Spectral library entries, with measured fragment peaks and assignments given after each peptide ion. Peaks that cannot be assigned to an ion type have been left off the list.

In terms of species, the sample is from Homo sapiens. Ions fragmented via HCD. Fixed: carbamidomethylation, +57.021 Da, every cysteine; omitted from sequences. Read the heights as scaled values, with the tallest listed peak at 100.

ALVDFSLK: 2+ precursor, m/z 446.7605
120.081 6 F immonium
129.102 7 y1-H2O
130.086 5 y1-NH3
147.113 9 y1
157.134 100 a2
173.128 2 internal SL-CO
185.129 28 b2
185.164 7 internal LV-CO
201.123 5 internal SL
213.160 2 internal LV
215.103 4 internal VD
235.108 6 internal FS
242.186 3 y2-H2O
260.197 11 y2
263.103 4 internal DF
332.124 10 internal DFS-H2O
347.229 12 y3
350.135 6 internal DFS
362.171 3 internal VDF
449.203 4 internal VDFS
463.219 2 internal DFSL
476.287 5 y4-H2O
494.298 33 y4
609.324 25 y5
690.383 2 y6-H2O
708.393 43 y6
P(correct): 99%

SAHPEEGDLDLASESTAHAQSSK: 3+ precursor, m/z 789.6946
110.071 88 H immonium
129.102 23 y1-H2O
147.112 15 y1
157.133 15 internal LA-CO
185.128 28 internal LA
278.124 37 b3-H2O
296.134 100 b3
321.176 19 y3
449.234 13 y4
458.726 15 y9²⁺
520.271 25 y5
526.219 31 b10²⁺
566.764 18 y11²⁺
582.761 13 b11²⁺
602.282 13 y12²⁺
657.330 27 y6
728.367 18 y7
737.002 12 y21³⁺
823.319 19 b8
829.416 16 y8
916.446 33 y9
1036.472 58 y20²⁺
1045.489 16 y10
1051.430 57 b10
1132.520 40 y11
1164.517 15 b11
1203.557 18 y12
1235.550 12 b12
P(correct): 99%

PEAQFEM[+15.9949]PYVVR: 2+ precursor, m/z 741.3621
175.118 41 y1
199.107 59 a2
200.103 11 internal AQ
227.102 100 b2
274.186 17 y2
298.139 57 b3
398.202 12 a4
426.197 37 b4
545.272 12 a5
573.266 17 b5
633.370 74 y5
702.307 16 b6
709.358 52 p-CH4SO²⁺
709.858 57 p-CH4SO²⁺ iso1
716.408 33 y6-CH4SO
780.402 26 y6
845.447 35 y7-CH4SO
849.338 11 b7
909.443 46 y7
992.516 46 y8-CH4SO
1056.515 62 y8
1120.576 20 y9-CH4SO
1184.574 28 y9
1191.607 46 y10-CH4SO
1255.610 56 y10
1384.655 12 y11
P(correct): 90%

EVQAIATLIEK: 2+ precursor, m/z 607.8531
147.113 7 y1
200.103 6 internal QA
201.123 38 a2
211.108 27 b2-H2O
215.139 7 internal TL
228.133 7 internal VQ
229.118 5 b2
243.134 5 internal IE
258.144 15 y2-H2O
268.165 21 internal IAT-H2O
276.155 17 y2
286.176 5 internal IAT
339.166 100 b3-H2O
357.177 9 b3
389.239 17 y3
399.259 8 internal IATL
410.203 36 b4-H2O
428.212 6 b4
484.792 23 y9-H2O²⁺
502.323 13 y4
603.372 21 y5
656.394 8 y6-H2O
674.408 80 y6
787.492 33 y7
858.529 25 y8
969.564 8 y9-NH3
986.584 8 y9
P(correct): 99%

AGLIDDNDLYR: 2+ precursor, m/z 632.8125
129.066 1 b2
143.118 2 internal GL-CO
171.113 1 internal GL
175.119 8 y1
199.180 12 internal LI-CO
201.124 2 internal ID-CO
214.155 4 a3
227.176 3 internal LI
229.118 4 internal ID
242.150 57 b3
284.197 2 internal GLI
327.239 20 a4
338.182 10 y2
342.203 2 internal LID
355.234 8 b4
451.267 11 y3
470.261 2 b5
512.241 4 y8²⁺
566.294 6 y4
568.785 1 y9²⁺
663.309 1 y5-NH3
680.337 15 y5
795.364 26 y6
892.386 2 y7-H2O
893.371 3 y7-NH3
910.391 100 y7
1023.474 36 y8
1136.552 1 y9
P(correct): 99%